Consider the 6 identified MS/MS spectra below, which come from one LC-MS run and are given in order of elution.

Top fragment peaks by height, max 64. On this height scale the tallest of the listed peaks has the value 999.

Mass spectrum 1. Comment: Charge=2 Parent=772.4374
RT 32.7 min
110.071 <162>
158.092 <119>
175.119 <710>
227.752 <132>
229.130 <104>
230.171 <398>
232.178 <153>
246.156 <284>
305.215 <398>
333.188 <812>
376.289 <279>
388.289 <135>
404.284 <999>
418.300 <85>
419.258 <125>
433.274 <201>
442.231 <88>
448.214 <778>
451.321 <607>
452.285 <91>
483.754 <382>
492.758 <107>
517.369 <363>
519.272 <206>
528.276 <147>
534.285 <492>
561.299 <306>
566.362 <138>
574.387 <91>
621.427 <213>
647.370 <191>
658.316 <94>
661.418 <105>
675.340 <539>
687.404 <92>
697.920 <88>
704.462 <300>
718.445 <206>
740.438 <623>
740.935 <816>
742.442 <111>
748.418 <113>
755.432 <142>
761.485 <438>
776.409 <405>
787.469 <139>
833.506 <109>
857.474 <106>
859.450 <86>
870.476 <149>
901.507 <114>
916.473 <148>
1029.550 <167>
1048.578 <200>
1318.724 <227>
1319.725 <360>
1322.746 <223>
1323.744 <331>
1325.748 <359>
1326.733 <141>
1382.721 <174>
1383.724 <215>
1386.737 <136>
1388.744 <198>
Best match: [+304.2071]-NDLEM[+15.9949]GIK[+304.2071], 0.90
Modified residues: a TMTpro tag on the N-terminus, oxidation on M5 and a TMTpro tag on K8; Molecular formula: C54[13C]14H116N12[15N]4O21S; Intensity explained: 28%; Backbone bonds with an ion: 6 of 7; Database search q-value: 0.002
Fragment assignments:
110.071 <162> none
158.092 <119> none
175.119 <710> none
227.752 <132> none
229.130 <104> none
230.171 <398> none
232.178 <153> none
246.156 <284> none
305.215 <398> tag ion
333.188 <812> none
376.289 <279> none
388.289 <135> none
404.284 <999> none
418.300 <85> none
419.258 <125> b1
433.274 <201> none
442.231 <88> none
448.214 <778> none
451.321 <607> y1
452.285 <91> none
483.754 <382> none
492.758 <107> none
517.369 <363> none
519.272 <206> none
528.276 <147> none
534.285 <492> b2
561.299 <306> none
566.362 <138> none
574.387 <91> none
621.427 <213> y3
647.370 <191> b3
658.316 <94> none
661.418 <105> none
675.340 <539> none
687.404 <92> none
697.920 <88> none
704.462 <300> y4-CH4SO
718.445 <206> none
740.438 <623> precursor-CH4SO++
740.935 <816> precursor-CH4SO++ isotope
742.442 <111> none
748.418 <113> a4
755.432 <142> none
761.485 <438> none
776.409 <405> b4
787.469 <139> none
833.506 <109> y5-CH4SO
857.474 <106> none
859.450 <86> b5-CH4SO
870.476 <149> none
901.507 <114> none
916.473 <148> b6-CH4SO
1029.550 <167> b7-CH4SO
1048.578 <200> none
1318.724 <227> none
1319.725 <360> none
1322.746 <223> none
1323.744 <331> none
1325.748 <359> none
1326.733 <141> none
1382.721 <174> none
1383.724 <215> none
1386.737 <136> none
1388.744 <198> none

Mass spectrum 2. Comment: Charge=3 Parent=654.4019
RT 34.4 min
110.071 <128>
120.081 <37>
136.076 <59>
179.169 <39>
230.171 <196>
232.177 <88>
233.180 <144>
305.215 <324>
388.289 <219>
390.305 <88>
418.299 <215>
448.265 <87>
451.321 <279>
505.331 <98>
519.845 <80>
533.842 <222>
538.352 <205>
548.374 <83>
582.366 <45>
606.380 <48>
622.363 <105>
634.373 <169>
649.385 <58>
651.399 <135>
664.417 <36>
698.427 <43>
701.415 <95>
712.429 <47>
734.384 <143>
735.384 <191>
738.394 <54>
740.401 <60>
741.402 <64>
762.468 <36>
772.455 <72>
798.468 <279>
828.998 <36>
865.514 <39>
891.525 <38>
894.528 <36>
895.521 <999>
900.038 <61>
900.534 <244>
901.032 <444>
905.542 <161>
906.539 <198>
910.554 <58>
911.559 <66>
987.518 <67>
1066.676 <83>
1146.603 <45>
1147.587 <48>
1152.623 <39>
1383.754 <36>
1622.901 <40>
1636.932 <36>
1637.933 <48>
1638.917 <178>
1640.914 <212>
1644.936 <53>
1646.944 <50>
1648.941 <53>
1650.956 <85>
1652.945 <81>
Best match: [+304.2071]-LSEK[+304.2071]PPYSK[+304.2071], 0.99
Modified residues: a TMTpro tag on the N-terminus, a TMTpro tag on K4 and a TMTpro tag on K9; Molecular formula: C72[13C]21H152N14[15N]6O24; Intensity explained: 45%; Backbone bonds with an ion: 8 of 8; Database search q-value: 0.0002
Fragment assignments:
110.071 <128> none
120.081 <37> none
136.076 <59> Imm-Y
179.169 <39> none
230.171 <196> none
232.177 <88> none
233.180 <144> none
305.215 <324> tag ion
388.289 <219> none
390.305 <88> a1
418.299 <215> b1
448.265 <87> y5++
451.321 <279> y1
505.331 <98> b2
519.845 <80> none
533.842 <222> b4++
538.352 <205> y2
548.374 <83> none
582.366 <45> b5++
606.380 <48> a3
622.363 <105> none
634.373 <169> b3
649.385 <58> int(SEK[+304.2071])
651.399 <135> none
664.417 <36> y6++
698.427 <43> none
701.415 <95> y3
712.429 <47> b7++
734.384 <143> none
735.384 <191> none
738.394 <54> none
740.401 <60> none
741.402 <64> none
762.468 <36> none
772.455 <72> y8++
798.468 <279> y4
828.998 <36> none
865.514 <39> none
891.525 <38> none
894.528 <36> none
895.521 <999> y5
900.038 <61> none
900.534 <244> none
901.032 <444> none
905.542 <161> none
906.539 <198> none
910.554 <58> none
911.559 <66> none
987.518 <67> none
1066.676 <83> b4
1146.603 <45> none
1147.587 <48> none
1152.623 <39> none
1383.754 <36> none
1622.901 <40> none
1636.932 <36> none
1637.933 <48> none
1638.917 <178> none
1640.914 <212> none
1644.936 <53> none
1646.944 <50> none
1648.941 <53> none
1650.956 <85> none
1652.945 <81> none

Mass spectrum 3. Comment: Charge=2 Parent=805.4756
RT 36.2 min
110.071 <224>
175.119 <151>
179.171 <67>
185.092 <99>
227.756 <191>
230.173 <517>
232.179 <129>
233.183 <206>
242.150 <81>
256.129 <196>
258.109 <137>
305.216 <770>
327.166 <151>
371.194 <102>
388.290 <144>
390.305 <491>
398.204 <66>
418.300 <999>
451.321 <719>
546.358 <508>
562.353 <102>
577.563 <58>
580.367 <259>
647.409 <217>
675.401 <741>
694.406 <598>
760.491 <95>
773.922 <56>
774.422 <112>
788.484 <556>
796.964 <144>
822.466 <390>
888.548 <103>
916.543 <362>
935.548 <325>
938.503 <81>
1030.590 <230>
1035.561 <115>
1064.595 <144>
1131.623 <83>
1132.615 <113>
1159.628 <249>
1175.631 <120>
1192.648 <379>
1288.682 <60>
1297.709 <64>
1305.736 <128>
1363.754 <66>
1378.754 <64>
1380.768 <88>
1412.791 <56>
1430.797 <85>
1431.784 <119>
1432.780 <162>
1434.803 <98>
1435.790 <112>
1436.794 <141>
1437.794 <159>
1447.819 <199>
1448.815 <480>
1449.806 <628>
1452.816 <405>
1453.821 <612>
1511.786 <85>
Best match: [+304.2071]-IQELQNEK[+304.2071], 0.99
Modified residues: a TMTpro tag on the N-terminus and a TMTpro tag on K8; Molecular formula: C58[13C]14H122N14[15N]4O22; Intensity explained: 57%; Backbone bonds with an ion: 7 of 7; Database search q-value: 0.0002
Fragment assignments:
110.071 <224> none
175.119 <151> none
179.171 <67> none
185.092 <99> none
227.756 <191> none
230.173 <517> none
232.179 <129> none
233.183 <206> none
242.150 <81> int(LQ)
256.129 <196> none
258.109 <137> int(QE)
305.216 <770> tag ion
327.166 <151> none
371.194 <102> int(QEL)
388.290 <144> none
390.305 <491> a1
398.204 <66> none
418.300 <999> b1
451.321 <719> y1
546.358 <508> b2
562.353 <102> y2-H2O
577.563 <58> none
580.367 <259> y2
647.409 <217> a3
675.401 <741> b3
694.406 <598> y3
760.491 <95> a4
773.922 <56> none
774.422 <112> none
788.484 <556> b4
796.964 <144> precursor-NH3++
822.466 <390> y4
888.548 <103> a5
916.543 <362> b5
935.548 <325> y5
938.503 <81> none
1030.590 <230> b6
1035.561 <115> none
1064.595 <144> y6
1131.623 <83> none
1132.615 <113> none
1159.628 <249> b7
1175.631 <120> y7-NH3
1192.648 <379> y7
1288.682 <60> none
1297.709 <64> none
1305.736 <128> none
1363.754 <66> none
1378.754 <64> none
1380.768 <88> none
1412.791 <56> none
1430.797 <85> none
1431.784 <119> none
1432.780 <162> none
1434.803 <98> none
1435.790 <112> none
1436.794 <141> none
1437.794 <159> none
1447.819 <199> none
1448.815 <480> none
1449.806 <628> none
1452.816 <405> none
1453.821 <612> none
1511.786 <85> none

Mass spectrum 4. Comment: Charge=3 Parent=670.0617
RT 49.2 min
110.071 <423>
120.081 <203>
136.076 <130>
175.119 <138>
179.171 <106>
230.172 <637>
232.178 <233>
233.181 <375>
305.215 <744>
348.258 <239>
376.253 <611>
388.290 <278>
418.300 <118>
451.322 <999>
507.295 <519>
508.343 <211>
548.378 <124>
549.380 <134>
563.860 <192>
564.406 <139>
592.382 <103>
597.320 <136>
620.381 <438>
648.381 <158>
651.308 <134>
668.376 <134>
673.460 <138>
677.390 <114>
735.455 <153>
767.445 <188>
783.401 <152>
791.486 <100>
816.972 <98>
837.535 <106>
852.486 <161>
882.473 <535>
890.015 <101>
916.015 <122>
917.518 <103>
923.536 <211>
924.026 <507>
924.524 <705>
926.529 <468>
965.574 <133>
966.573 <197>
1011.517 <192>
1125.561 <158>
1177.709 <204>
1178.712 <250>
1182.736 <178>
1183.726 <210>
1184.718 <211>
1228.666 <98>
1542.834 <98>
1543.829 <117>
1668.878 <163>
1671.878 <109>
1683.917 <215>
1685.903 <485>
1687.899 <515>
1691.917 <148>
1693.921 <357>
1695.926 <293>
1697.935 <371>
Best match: [+304.2071]-AMLFDENK[+304.2071]K[+304.2071], 0.99
Modified residues: a TMTpro tag on the N-terminus, a TMTpro tag on K8 and a TMTpro tag on K9; Molecular formula: C72[13C]21H153N15[15N]6O24S; Intensity explained: 32%; Backbone bonds with an ion: 8 of 8; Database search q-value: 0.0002
Fragment assignments:
110.071 <423> none
120.081 <203> Imm-F
136.076 <130> none
175.119 <138> none
179.171 <106> none
230.172 <637> none
232.178 <233> none
233.181 <375> none
305.215 <744> tag ion
348.258 <239> a1
376.253 <611> b1
388.290 <278> none
418.300 <118> none
451.322 <999> y1
507.295 <519> b2
508.343 <211> none
548.378 <124> none
549.380 <134> none
563.860 <192> y4++
564.406 <139> none
592.382 <103> a3
597.320 <136> none
620.381 <438> b3
648.381 <158> none
651.308 <134> none
668.376 <134> none
673.460 <138> none
677.390 <114> none
735.455 <153> none
767.445 <188> b4
783.401 <152> none
791.486 <100> none
816.972 <98> y8++
837.535 <106> none
852.486 <161> none
882.473 <535> b5
890.015 <101> none
916.015 <122> none
917.518 <103> none
923.536 <211> none
924.026 <507> none
924.524 <705> none
926.529 <468> none
965.574 <133> none
966.573 <197> none
1011.517 <192> b6
1125.561 <158> b7
1177.709 <204> none
1178.712 <250> none
1182.736 <178> none
1183.726 <210> none
1184.718 <211> none
1228.666 <98> none
1542.834 <98> none
1543.829 <117> none
1668.878 <163> none
1671.878 <109> none
1683.917 <215> none
1685.903 <485> none
1687.899 <515> none
1691.917 <148> none
1693.921 <357> none
1695.926 <293> none
1697.935 <371> none

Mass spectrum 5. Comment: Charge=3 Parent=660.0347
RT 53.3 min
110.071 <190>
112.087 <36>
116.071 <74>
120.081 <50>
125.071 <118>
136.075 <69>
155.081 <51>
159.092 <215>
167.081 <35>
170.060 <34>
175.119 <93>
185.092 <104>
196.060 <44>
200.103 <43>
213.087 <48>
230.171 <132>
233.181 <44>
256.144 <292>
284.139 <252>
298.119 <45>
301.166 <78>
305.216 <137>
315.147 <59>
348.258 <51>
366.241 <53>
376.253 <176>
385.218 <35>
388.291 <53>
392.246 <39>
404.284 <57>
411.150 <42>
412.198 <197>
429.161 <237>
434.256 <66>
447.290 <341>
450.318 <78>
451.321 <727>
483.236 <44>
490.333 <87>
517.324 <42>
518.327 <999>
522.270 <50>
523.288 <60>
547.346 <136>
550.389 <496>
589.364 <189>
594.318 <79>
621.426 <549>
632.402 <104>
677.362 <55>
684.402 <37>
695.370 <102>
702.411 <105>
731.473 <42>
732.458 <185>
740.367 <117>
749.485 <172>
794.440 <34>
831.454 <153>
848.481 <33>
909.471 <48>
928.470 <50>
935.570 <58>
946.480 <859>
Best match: [+304.2071]-AAAPSEDPWQAVK[+304.2071], 0.99
Modified residues: a TMTpro tag on the N-terminus and a TMTpro tag on K13; Molecular formula: C77[13C]14H142N18[15N]4O26; Intensity explained: 73%; Backbone bonds with an ion: 11 of 12; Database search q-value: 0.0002
Fragment assignments:
110.071 <190> none
112.087 <36> none
116.071 <74> none
120.081 <50> none
125.071 <118> none
136.075 <69> none
155.081 <51> none
159.092 <215> Imm-W
167.081 <35> int(PS-H2O)
170.060 <34> none
175.119 <93> none
185.092 <104> int(PS)
196.060 <44> none
200.103 <43> int(QA)
213.087 <48> int(DP)
230.171 <132> none
233.181 <44> none
256.144 <292> int(PW-CO)
284.139 <252> int(PW)
298.119 <45> none
301.166 <78> none
305.216 <137> tag ion
315.147 <59> int(WQ)
348.258 <51> a1
366.241 <53> none
376.253 <176> b1
385.218 <35> none
388.291 <53> none
392.246 <39> none
404.284 <57> none
411.150 <42> none
412.198 <197> int(PWQ)
429.161 <237> int(PSED)
434.256 <66> none
447.290 <341> b2
450.318 <78> none
451.321 <727> y1
483.236 <44> int(PWQA)
490.333 <87> a3
517.324 <42> none
518.327 <999> b3
522.270 <50> none
523.288 <60> none
547.346 <136> none
550.389 <496> y2
589.364 <189> none
594.318 <79> none
621.426 <549> y3
632.402 <104> none
677.362 <55> none
684.402 <37> b5-H2O
695.370 <102> none
702.411 <105> b5
731.473 <42> y4-H2O
732.458 <185> y4-NH3
740.367 <117> none
749.485 <172> y4
794.440 <34> none
831.454 <153> b6
848.481 <33> none
909.471 <48> none
928.470 <50> b7-H2O
935.570 <58> y5
946.480 <859> b7

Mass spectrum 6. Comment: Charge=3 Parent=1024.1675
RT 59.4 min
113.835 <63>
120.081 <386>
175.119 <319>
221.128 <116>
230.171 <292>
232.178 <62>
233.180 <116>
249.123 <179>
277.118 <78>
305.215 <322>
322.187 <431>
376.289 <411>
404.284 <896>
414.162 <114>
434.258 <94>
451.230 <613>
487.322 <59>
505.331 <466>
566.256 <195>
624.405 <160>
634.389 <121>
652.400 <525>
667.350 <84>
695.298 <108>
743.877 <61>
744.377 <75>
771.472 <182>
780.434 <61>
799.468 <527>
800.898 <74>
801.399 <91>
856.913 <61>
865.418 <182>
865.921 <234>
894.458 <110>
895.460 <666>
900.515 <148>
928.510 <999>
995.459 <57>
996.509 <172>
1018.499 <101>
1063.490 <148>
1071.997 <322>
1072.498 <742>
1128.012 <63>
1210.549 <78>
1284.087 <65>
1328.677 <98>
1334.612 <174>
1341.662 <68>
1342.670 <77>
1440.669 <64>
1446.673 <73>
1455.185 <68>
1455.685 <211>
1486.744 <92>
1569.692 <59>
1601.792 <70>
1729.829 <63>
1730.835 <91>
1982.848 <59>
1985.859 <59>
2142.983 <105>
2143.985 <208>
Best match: [+304.2071]-VTFFEPGSGDENGTSNK[+304.2071]EDEFR, 0.99
Modified residues: a TMTpro tag on the N-terminus and a TMTpro tag on K17; Molecular formula: C121[13C]14H202N30[15N]4O47; Intensity explained: 79%; Backbone bonds with an ion: 14 of 21; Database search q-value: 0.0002
Fragment assignments:
113.835 <63> none
120.081 <386> Imm-F
175.119 <319> y1
221.128 <116> int(TF-CO)
230.171 <292> none
232.178 <62> none
233.180 <116> none
249.123 <179> int(TF)
277.118 <78> int(FE)
305.215 <322> tag ion
322.187 <431> y2
376.289 <411> a1
404.284 <896> b1
414.162 <114> int(PGSGD)
434.258 <94> none
451.230 <613> y3
487.322 <59> b2-H2O
505.331 <466> b2
566.256 <195> y4
624.405 <160> a3
634.389 <121> b3-H2O
652.400 <525> b3
667.350 <84> none
695.298 <108> y5
743.877 <61> y10++
744.377 <75> y10++ isotope
771.472 <182> a4
780.434 <61> none
799.468 <527> b4
800.898 <74> y11++
801.399 <91> y11++ isotope
856.913 <61> y12-NH3++
865.418 <182> y12++
865.921 <234> y12++ isotope
894.458 <110> none
895.460 <666> none
900.515 <148> a5
928.510 <999> b5
995.459 <57> none
996.509 <172> none
1018.499 <101> precursor-NH3+++
1063.490 <148> y17-NH3++
1071.997 <322> y17++
1072.498 <742> y17++ isotope
1128.012 <63> y18-NH3++
1210.549 <78> none
1284.087 <65> none
1328.677 <98> y8
1334.612 <174> none
1341.662 <68> b10
1342.670 <77> b10 isotope
1440.669 <64> none
1446.673 <73> none
1455.185 <68> none
1455.685 <211> none
1486.744 <92> y10
1569.692 <59> none
1601.792 <70> none
1729.829 <63> y12
1730.835 <91> y12 isotope
1982.848 <59> none
1985.859 <59> none
2142.983 <105> y17
2143.985 <208> y17 isotope

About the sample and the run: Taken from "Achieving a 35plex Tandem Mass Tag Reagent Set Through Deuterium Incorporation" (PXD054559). The biological material was derived from Homo sapiens. Cell lysis in 8 M urea/EPPS, reduction (TCEP), alkylation (iodoacetamide), chloroform-methanol precipitation, Lys-C/trypsin digestion, TMTpro/TMTproD labelling with bridge channel, pooling, Sep-Pak desalting; Orbitrap Exploris 480 / Eclipse LC-MS/MS. Conditions of this sample: material: cells. The proteins were cleaved with trypsin. Fragmentation mode: HCD.